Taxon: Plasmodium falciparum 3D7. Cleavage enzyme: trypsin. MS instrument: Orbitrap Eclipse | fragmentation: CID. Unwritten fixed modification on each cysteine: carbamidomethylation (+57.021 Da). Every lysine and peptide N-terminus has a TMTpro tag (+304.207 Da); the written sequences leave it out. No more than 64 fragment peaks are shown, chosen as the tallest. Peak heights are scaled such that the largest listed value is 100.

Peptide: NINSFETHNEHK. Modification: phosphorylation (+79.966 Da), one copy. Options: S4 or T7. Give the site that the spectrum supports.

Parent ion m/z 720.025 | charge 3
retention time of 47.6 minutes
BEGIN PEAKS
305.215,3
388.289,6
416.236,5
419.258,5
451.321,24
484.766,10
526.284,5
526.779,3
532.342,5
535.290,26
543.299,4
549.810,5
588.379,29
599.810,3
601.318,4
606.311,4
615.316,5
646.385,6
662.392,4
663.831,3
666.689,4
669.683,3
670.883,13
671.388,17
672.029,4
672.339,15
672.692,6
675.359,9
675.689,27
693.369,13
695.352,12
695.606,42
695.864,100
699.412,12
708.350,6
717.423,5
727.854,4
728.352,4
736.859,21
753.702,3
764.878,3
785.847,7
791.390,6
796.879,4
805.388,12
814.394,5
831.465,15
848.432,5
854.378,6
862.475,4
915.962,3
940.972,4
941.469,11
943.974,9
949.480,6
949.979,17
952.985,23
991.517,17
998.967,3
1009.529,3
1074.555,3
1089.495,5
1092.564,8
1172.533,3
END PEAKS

The modification sits at S4, so the peptide is NINS[+79.9663]FETHNEHK. When tested against y6(2+) at 535.290, y7(2+) at 599.810 and b6 at 1089.495, the placement at S4 holds and the placement at T7 does not.

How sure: 99%
Annotation: 305.215: tag ion, 416.236: y4(2+), 419.258: b1, 451.321: y1, 484.766: y5(2+), 526.284: y6-H2O(2+), 526.779: y6-NH3(2+), 532.342: b2, 535.290: y6(2+), 588.379: y2, 599.810: y7(2+), 615.316: b8-H3PO4(2+), 646.385: b3, 672.339: b9-H3PO4(2+), 699.412: y3-H2O, 717.423: y3, 736.859: b10-H3PO4(2+), 764.878: y10-H3PO4(2+), 785.847: b10(2+), 805.388: b11-H3PO4(2+), 831.465: y4, 854.378: b11(2+), 862.475: b5-H3PO4, 991.517: b6-H3PO4, 1089.495: b6, 1092.564: b7-H3PO4, 1172.533: b7-H2O